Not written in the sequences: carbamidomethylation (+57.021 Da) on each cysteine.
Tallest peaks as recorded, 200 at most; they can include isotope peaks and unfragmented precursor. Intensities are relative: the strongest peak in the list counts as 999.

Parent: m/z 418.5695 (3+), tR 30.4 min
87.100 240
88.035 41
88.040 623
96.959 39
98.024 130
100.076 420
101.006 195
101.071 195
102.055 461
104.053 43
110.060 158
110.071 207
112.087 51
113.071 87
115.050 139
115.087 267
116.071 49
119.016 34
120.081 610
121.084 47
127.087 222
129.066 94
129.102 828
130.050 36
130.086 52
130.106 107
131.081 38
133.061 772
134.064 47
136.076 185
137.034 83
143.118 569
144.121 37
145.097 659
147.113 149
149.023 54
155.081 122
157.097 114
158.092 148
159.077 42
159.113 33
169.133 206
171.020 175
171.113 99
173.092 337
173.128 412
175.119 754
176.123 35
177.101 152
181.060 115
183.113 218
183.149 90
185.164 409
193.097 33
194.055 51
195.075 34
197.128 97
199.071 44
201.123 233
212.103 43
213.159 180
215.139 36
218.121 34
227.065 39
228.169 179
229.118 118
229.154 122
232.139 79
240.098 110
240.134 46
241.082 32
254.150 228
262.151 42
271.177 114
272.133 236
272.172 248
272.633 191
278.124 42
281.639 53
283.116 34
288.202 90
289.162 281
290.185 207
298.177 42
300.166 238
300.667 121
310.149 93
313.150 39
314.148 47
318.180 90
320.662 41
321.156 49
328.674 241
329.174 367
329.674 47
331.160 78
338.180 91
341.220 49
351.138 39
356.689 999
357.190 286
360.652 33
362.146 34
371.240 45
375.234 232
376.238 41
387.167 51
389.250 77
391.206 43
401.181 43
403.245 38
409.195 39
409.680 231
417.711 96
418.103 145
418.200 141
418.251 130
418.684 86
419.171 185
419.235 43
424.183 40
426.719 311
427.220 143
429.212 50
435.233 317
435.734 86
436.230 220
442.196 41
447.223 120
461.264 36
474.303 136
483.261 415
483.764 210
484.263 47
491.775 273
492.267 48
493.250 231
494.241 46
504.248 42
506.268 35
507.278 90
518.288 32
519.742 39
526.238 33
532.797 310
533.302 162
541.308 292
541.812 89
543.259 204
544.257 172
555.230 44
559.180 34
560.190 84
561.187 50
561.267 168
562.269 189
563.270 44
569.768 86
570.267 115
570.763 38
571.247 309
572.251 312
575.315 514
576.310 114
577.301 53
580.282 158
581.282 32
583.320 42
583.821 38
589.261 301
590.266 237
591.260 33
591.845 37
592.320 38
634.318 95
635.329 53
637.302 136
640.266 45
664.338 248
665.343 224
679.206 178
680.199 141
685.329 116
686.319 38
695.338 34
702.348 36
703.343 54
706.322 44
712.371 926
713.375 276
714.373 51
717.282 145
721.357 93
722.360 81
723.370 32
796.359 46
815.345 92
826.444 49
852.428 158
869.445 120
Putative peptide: ATVIR[+0.9840]HGETLR - 90%
Mods: citrullination on R5 | Formula: C53H92N18O17 | Calculated monoisotopic mass: 1252.6888 Da | Observed mass: 1252.687 Da | Residues the ladder does not order: A1-T2
Peak labels:
102.055  immonium E
110.071  immonium H
112.087  immonium R-NH3
145.097  a2+
155.081  b2-H2O+
158.092  y1-NH3+
173.092  b2+
175.119  y1+
176.123  y1+ iso1
254.150  b3-H2O+
271.177  y2-NH3+
288.202  y2+
356.689  y6++
357.190  y6++ iso1
371.240  y3-H2O+
389.250  y3+
426.719  y7-NH3++
427.220  y7-NH3++ iso1
435.233  y7++
435.734  y7++ iso1
483.261  y8-NH3++
483.764  y8-NH3++ iso1
484.263  y8-NH3++ iso2
491.775  y8++
518.288  y4+
532.797  y9-NH3++
533.302  y9-NH3++ iso1
541.308  y9++
541.812  y9++ iso1
575.315  y5+
583.320  y10-NH3++
583.821  y10-NH3++ iso1
712.371  y6+
713.375  y6+ iso1
714.373  y6+ iso2
852.428  y7-NH3+

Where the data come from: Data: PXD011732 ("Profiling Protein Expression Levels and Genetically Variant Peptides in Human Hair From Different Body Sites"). Organism: Homo sapiens. Enzyme: trypsin. Note that the data were acquired on Q Exactive with HCD fragmentation.